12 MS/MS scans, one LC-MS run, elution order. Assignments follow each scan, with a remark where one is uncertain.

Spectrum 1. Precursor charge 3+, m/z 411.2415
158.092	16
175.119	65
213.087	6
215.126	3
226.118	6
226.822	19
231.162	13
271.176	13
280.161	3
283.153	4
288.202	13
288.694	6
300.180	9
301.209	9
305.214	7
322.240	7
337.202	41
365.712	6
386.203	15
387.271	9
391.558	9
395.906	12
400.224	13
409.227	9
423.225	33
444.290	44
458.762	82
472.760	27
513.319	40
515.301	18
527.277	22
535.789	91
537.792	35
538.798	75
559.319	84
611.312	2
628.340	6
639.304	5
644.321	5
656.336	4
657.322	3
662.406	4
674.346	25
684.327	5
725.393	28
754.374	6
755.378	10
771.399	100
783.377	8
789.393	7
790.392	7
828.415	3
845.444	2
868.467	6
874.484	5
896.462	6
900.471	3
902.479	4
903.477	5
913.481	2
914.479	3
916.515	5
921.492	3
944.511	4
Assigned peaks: y1 +R = 175.12 | y2 +I = 288.20 | y3 +V = 387.27 | y5 +GS[+27.9949] = 559.32 | y5^2 = 280.16 | y6 +D = 674.35 | y7 +P = 771.40 | y7^2 = 386.20 | b1^2 +[+304.2071]-R = 231.16 | b3^2 +PD = 337.20 | b4^2 +G = 365.71 | b5 +S[+27.9949] = 845.44 | b5^2 = 423.23 | b6 +V = 944.51 | b6^2 = 472.76 | y1-17 = 158.09 | y2-17 = 271.18 | y6-18 = 656.34 | y6-17 = 657.32 | y7-17 = 754.37 | b5-17 = 828.42 | a6 = 916.52 | int. PD = 213.09 | tag ion = 305.21
Top hit: [+304.2071]-RPDGS[+27.9949]VIR (highly likely)

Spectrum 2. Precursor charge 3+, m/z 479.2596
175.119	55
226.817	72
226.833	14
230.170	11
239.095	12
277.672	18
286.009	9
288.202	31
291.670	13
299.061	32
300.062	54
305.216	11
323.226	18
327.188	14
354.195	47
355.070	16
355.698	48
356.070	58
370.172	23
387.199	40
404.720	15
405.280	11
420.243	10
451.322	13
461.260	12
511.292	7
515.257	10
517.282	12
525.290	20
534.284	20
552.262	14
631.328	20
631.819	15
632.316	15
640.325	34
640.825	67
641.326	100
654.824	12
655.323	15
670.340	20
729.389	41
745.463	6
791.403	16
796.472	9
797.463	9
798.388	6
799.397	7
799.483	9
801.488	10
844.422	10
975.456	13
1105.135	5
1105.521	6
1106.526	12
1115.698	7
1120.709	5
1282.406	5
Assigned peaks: y1 +R = 175.12 | y3 +PD = 387.20 | y4 +Q = 515.26 | y6 +TL = 729.39 | y7 +D = 844.42 | y8 +M = 975.46 | b3^2 +[+304.2071]-RMD = 354.20 | b4^2 +T = 404.72 | b5^2 +L = 461.26 | b6^2 +Q = 525.29 | b8^2 +PD = 631.33 | y3-17 = 370.17 | b4-17 = 791.40 | tag ion = 305.22
Top hit: [+304.2071]-RMDTLQPDR (almost certain)

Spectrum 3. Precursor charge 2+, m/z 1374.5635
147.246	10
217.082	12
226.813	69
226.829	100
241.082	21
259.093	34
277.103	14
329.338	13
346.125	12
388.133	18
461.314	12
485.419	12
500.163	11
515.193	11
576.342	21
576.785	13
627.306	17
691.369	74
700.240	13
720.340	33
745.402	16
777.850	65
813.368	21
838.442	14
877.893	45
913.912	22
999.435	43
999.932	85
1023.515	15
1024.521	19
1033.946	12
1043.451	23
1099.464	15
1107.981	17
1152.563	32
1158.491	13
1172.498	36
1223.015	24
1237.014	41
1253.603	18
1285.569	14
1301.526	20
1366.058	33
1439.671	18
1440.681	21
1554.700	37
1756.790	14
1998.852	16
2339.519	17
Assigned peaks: y2 +EE = 277.10 | b1 +[+304.2071]-R = 461.31 | b2 +D = 576.34 | b3 +D = 691.37 | b4 +F = 838.44 | b6 +AN = 1023.52 | b7 +E = 1152.56 | b8 +T = 1253.60 | b10 +AD = 1439.67 | b11 +D = 1554.70 | b11^2 = 777.85 | b12^2 +A = 813.37 | b13^2 +E = 877.89 | b16^2 +AGD = 999.44 | y2-18 = 259.09 | y3-18 = 388.13 | b17-18^2 = 1033.95 | precursor-17^2 = 1366.06 | int. SE = 217.08 | int. SEE = 346.13 | b16^2 iso1 = 999.93 | b10 iso1 = 1440.68
Top hit: [+304.2071]-RDDFANETADDAEAGDSEEEEE (almost certain)

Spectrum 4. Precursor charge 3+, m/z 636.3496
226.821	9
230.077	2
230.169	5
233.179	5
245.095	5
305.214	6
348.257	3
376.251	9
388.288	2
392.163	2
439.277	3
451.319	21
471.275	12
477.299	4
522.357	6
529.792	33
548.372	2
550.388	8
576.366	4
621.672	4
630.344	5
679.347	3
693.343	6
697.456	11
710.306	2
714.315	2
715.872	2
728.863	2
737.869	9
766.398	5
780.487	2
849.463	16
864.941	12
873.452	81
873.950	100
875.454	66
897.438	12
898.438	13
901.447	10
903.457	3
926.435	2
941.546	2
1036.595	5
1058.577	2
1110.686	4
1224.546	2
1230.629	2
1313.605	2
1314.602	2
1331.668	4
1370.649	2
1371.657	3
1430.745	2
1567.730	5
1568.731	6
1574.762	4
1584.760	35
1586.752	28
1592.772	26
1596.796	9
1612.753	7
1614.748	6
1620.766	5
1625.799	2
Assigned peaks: y1 +K[+304.2071] = 451.32 | y2 +A = 522.36 | y7 = 1058.58 | y7^2 = 529.79 | y9 +GD = 1230.63 | y10 +T = 1331.67 | y11 +V = 1430.75 | y11^2 = 715.87 | y12^2 +T = 766.40 | b1 +[+304.2071]-A = 376.25 | b2 +T = 477.30 | b3 +V = 576.37 | b6 +TGD = 849.46 | a1 = 348.26 | a3 = 548.37 | precursor-18^3 = 630.34 | tag ion = 305.21
Top hit: [+304.2071]-ATVTGDGLSQEAK[+304.2071] with a sodium ion in place of a proton (+21.982 Da); the site is not settled (highly likely)

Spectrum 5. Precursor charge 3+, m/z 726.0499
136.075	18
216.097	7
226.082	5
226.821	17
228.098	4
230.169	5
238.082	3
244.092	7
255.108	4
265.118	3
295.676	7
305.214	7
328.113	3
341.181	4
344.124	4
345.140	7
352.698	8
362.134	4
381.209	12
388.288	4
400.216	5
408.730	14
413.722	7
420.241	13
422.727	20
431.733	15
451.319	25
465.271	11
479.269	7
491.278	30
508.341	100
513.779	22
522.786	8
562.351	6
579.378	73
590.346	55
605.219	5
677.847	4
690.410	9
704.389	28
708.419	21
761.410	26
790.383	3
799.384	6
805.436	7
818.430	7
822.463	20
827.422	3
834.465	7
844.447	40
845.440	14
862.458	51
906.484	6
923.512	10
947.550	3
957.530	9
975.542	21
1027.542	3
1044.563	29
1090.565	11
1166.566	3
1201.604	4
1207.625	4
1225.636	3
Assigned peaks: y1 +K[+304.2071] = 451.32 | y2 +G = 508.34 | y3 +A = 579.38 | y4 +E = 708.42 | y5 +N = 822.46 | y6 +T = 923.51 | y8 +S[+27.9949]Y = 1201.60 | b1 +[+304.2071]-D = 420.24 | b2 +A = 491.28 | b3 +V = 590.35 | b4 +N = 704.39 | b5 +G = 761.41 | b6 +T = 862.46 | b7 +I = 975.54 | b8 +S[+27.9949] = 1090.57 | y4-18 = 690.41 | y5-17 = 805.44 | y6-17 = 906.48 | b6-18 = 844.45 | b7-18 = 957.53 | a3 = 562.35 | a6 = 834.47 | a7 = 947.55 | int. TN = 216.10 | int. NE-18 = 226.08 | int. NE = 244.09 | int. YT = 265.12 | int. TNE = 345.14 | imm. Y = 136.08 | tag ion = 305.21
Top hit: [+304.2071]-DAVNGTIS[+27.9949]YTNEAGK[+304.2071] (more likely than not); or [+304.2071]-DAVNGTISYT[+27.9949]NEAGK[+304.2071] (less likely)
Positional isomers that this scan does not fully resolve.

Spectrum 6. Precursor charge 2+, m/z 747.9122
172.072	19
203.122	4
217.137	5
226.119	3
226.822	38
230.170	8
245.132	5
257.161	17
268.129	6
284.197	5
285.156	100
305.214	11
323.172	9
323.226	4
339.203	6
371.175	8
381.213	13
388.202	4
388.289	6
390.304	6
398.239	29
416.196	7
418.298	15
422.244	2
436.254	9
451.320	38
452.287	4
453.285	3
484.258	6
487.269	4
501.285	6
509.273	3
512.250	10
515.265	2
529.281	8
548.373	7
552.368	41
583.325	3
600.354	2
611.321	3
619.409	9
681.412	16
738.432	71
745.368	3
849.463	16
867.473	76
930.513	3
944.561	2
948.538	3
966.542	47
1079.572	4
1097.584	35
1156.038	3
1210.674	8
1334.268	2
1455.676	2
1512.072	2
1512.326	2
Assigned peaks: y1 +K[+304.2071] = 451.32 | y2 +T = 552.37 | y3 +E = 681.41 | y4 +G = 738.43 | y5 +E = 867.47 | y6 +V = 966.54 | y7 +M = 1097.58 | y8 +L = 1210.67 | b2 +NG = 172.07 | b3 +L = 285.16 | b4 +L = 398.24 | b5 +M = 529.28 | y5-18 = 849.46 | y6-18 = 948.54 | y7-18 = 1079.57 | b3-17 = 268.13 | b4-17 = 381.21 | b5-17 = 512.25 | b6-17 = 611.32 | a3 = 257.16 | a5 = 501.29 | int. LM-28 = 217.14 | int. LM = 245.13 | int. GLL = 284.20 | tag ion = 305.21
Top hit: NGLLMVEGETK[+304.2071] (almost certain)

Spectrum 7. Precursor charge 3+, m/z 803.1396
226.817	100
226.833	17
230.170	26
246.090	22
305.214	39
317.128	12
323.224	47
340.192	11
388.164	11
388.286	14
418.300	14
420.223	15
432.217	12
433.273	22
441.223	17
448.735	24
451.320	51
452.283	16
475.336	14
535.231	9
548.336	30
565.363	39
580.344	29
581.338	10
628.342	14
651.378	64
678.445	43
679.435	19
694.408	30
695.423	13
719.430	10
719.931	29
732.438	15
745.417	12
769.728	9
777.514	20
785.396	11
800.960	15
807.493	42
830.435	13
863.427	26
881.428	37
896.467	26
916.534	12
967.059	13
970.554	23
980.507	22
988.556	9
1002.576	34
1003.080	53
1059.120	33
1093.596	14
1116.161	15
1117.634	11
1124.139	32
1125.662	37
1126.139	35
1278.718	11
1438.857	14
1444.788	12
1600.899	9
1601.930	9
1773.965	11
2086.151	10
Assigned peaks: y1 +K[+304.2071] = 451.32 | y3 +VE = 679.44 | y7^2 = 719.43 | y8^2 +Y = 800.96 | b1 +[+304.2071]-F = 452.28 | b3 +T[+27.9949]L = 694.41 | b4 +I = 807.49 | b5 +Y = 970.55 | tag ion = 305.21
Top hit: [+304.2071]-FT[+27.9949]LIYPNK[+304.2071]DVEK[+304.2071] (about even)

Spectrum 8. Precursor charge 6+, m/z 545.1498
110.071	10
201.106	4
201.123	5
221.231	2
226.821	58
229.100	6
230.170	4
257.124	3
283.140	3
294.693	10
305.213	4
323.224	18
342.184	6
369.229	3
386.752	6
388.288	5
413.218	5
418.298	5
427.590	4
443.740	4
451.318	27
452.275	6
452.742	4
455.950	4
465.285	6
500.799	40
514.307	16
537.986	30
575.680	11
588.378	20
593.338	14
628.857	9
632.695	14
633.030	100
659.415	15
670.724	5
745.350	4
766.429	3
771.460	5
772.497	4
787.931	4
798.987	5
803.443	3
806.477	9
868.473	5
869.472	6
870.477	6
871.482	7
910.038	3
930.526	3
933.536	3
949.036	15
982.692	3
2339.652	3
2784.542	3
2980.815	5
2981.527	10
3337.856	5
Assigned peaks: y1 +K[+304.2071] = 451.32 | y2 +H = 588.38 | y2^2 = 294.69 | y3 +A = 659.42 | y4 +L = 772.50 | y4^2 = 386.75 | y5^2 +M = 452.28 | y6^2 +P = 500.80 | y8^2 +GQ = 593.34 | int. GQP = 283.14 | int. PML = 342.18 | int. PMLA = 413.22 | imm. H = 110.07 | tag ion = 305.21
Top hit: [+304.2071]-QLRTNVPHIFAIGDIVGQPMLAHK[+304.2071] via the M+2 peak (about even); or [+304.2071]-QLRTN[+0.9840]VPHIFAIGDIVGQPMLAHK[+304.2071] via the M+1 peak (less likely); or [+304.2071]-Q[+0.9840]LRTNVPHIFAIGDIVGQPMLAHK[+304.2071] via the M+1 peak (less likely)
A deamidated peptide is hard to tell from a heavier isotope of the unmodified one.

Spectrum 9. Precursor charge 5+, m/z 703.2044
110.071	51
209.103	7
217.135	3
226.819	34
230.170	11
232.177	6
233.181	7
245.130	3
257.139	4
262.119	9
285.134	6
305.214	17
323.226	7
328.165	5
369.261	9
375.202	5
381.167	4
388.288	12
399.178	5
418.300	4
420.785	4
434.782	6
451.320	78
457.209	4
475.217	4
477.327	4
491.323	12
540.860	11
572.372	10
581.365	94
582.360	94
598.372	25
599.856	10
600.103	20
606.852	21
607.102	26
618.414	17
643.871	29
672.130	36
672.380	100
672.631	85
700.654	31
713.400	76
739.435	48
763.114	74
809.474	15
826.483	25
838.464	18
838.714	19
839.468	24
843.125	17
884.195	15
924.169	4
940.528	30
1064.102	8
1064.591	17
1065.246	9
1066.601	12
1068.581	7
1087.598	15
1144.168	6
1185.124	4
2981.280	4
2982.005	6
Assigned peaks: y1 +K[+304.2071] = 451.32 | y2 +M = 582.36 | y3 +M = 713.40 | y4 +L = 826.48 | y5 +N = 940.53 | y6 +F = 1087.60 | b1^2 +[+304.2071]-K[+304.2071] = 369.26 | b2^2 +M = 434.78 | b3^2 +L = 491.32 | b4^2 +V = 540.86 | b5^2 +D = 598.37 | b7^3 +NK[+304.2071] = 581.37 | b11^3 = 739.44 | b12^2 +A = 1144.17 | b12^3 = 763.11 | int. AH = 209.10 | int. ML-28 = 217.14 | int. ML = 245.13 | int. HF-28 = 257.14 | int. FN = 262.12 | int. HF = 285.13 | int. FNL = 375.20 | int. HFN = 399.18 | int. PFTE = 475.22 | imm. H = 110.07 | tag ion = 305.21
Top hit: [+304.2071]-K[+304.2071]MLVDNK[+304.2071]PFTEAHFNLMMK[+304.2071] via the M+1 peak (almost certain)

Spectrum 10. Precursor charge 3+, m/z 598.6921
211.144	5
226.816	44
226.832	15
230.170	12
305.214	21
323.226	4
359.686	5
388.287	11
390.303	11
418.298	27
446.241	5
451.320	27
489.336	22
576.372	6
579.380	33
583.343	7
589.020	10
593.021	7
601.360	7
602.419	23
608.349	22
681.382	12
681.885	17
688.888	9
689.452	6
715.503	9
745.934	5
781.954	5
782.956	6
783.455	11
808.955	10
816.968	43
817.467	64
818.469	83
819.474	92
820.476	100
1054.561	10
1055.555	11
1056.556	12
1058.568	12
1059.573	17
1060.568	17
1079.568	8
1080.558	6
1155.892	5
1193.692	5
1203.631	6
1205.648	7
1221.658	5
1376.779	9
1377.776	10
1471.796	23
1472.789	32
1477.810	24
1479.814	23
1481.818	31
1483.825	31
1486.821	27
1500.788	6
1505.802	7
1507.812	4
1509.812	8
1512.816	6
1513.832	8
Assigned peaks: y1 +K[+304.2071] = 451.32 | y3 +GA = 579.38 | y7 = 1079.57 | y10 +ALI = 1376.78 | y10^2 = 688.89 | b1 +[+304.2071]-I = 418.30 | b2 +A = 489.34 | b3 +L = 602.42 | b4 +I = 715.50 | a1 = 390.30 | precursor-17^3 = 593.02 | tag ion = 305.21 | y10 iso1 = 1377.78
Top hit: [+304.2071]-IALISYIDGAK[+304.2071] and a sodium ion in place of a proton (+21.982 Da), position not fixed by the fragments (highly likely)

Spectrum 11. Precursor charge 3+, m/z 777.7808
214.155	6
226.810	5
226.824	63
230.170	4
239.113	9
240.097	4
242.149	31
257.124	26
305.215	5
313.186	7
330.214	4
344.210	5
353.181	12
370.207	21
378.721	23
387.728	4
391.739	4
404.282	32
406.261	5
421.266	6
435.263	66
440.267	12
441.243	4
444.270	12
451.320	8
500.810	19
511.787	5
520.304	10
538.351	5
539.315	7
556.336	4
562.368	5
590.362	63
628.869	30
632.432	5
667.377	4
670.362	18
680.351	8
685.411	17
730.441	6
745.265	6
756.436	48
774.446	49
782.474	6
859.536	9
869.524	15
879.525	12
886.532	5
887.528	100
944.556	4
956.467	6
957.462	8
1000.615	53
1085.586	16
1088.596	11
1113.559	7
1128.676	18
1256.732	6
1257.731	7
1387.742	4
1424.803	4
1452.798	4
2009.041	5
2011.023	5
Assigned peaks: y1 +K[+304.2071] = 451.32 | y2 +S = 538.35 | y3 +F = 685.41 | y4 +P = 782.47 | y4^2 = 391.74 | y5 +P = 879.53 | y5^2 = 440.27 | y9 = 1387.74 | b1 +[+304.2071]-T = 406.26 | b2 +N = 520.30 | b4 +PL = 730.44 | b10 = 1452.80 | a10 = 1424.80 | tag ion = 305.22
Top hit: [+304.2071]-TNPLLTPFELPPFSK[+304.2071], carrying a sodium ion in place of a proton (+21.982 Da) at an undetermined site (about even)

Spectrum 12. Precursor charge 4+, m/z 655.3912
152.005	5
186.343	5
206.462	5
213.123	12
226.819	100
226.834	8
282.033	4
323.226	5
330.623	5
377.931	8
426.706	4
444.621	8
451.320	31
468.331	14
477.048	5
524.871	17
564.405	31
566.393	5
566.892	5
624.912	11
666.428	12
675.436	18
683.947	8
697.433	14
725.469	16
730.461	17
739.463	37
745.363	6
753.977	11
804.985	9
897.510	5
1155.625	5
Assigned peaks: y1 +K[+304.2071] = 451.32 | y2 +I = 564.41 | y5 +DSM = 897.51 | b3^2 +[+304.2071]-K[+304.2071]VV = 468.33 | b4^2 +I = 524.87 | b6^2 +T[+27.9949]A = 624.91 | b7^2 +T = 675.44 | b8^2 +Q = 739.46 | b9^2 +M = 804.99 | b7-18^2 = 666.43 | b8-18^2 = 730.46
Top hit: [+304.2071]-K[+304.2071]VVIT[+27.9949]ATQMLDSMIK[+304.2071] (more likely than not); or [+304.2071]-K[+304.2071]VVITAT[+27.9949]QMLDSMIK[+304.2071] (less likely)
Positional isomers that this scan does not fully resolve.

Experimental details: The protease used was trypsin. Measured on Orbitrap Fusion Lumos.